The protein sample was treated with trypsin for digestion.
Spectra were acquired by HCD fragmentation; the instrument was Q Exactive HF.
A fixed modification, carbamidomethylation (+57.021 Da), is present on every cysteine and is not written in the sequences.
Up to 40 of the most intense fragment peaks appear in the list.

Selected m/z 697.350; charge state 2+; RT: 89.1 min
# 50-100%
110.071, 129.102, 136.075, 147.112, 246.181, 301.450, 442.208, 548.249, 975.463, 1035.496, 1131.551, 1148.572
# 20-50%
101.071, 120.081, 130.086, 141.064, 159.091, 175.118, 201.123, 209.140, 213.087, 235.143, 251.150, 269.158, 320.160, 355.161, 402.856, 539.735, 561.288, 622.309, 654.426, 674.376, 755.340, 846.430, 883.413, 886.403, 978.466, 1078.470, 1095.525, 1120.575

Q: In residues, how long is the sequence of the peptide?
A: 13 residues long.

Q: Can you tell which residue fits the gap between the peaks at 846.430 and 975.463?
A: The match is glutamate (E): gap 129.033, residue mass 129.043.

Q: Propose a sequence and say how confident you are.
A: VYGVEGDLSEVAR (99%)

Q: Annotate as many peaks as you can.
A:
1131.551: y11
975.463: y9
136.075: immonium Y
320.160: b3
235.143: a2
846.430: y8
175.118: y1
561.288: y5
674.376: y6

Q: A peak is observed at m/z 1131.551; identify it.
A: For m/z 1131.551, the assignment is y11: the last 11 residues (GVEGDLSEVAR), charge 1+.

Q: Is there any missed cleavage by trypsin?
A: None.

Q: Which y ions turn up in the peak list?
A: y1, y5, y6, y8, y9 and y11.